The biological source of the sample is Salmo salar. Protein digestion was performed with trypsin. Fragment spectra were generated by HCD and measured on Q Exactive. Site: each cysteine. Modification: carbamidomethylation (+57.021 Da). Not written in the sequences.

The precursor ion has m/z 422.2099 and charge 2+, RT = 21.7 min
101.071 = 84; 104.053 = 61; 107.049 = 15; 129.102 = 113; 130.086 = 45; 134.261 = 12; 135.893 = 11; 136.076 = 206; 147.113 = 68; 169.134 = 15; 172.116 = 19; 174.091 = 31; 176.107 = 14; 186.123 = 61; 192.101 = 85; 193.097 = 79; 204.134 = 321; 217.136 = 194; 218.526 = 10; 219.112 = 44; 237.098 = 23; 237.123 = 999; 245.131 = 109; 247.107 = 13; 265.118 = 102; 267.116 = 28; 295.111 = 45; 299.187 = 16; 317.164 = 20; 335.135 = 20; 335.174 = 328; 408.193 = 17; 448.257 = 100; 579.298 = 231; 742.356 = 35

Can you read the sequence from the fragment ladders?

Precursor at m/z 422.2099 and 2+, hence neutral mass 842.405 Da.

y ions in order from the C-terminus, measured from water plus a proton (19.018):
y1 147.113: +128.095 = K
y2 204.134: +57.021 = G
y3 335.174: +131.040 = M
y4 448.257: +113.083 = L/I
y5 579.298: +131.041 = M
y6 742.356: +163.058 = Y
Last y ion to MH+: 101.06 = T

Sequence matched: TYMIMGK (theoretical mass 842.403 Da). These steps cannot tell L from I.

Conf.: firm, 99%
Peak labels: 237.12 is a2 | 335.17 is y3 | 204.13 is y2 | 579.30 is y5 | 136.08 is Imm-Y | 217.14 is int MI-CO | 129.10 is y1-H2O | 245.13 is int MI | 265.12 is b2 | 448.26 is y4 | 147.11 is y1 | 186.12 is y2-H2O | 104.05 is Imm-M | 295.11 is int YM | 130.09 is y1-NH3 | 742.36 is y6 | 267.12 is int YM-CO | 317.16 is y3-H2O | 408.19 is int YMI | 247.11 is b2-H2O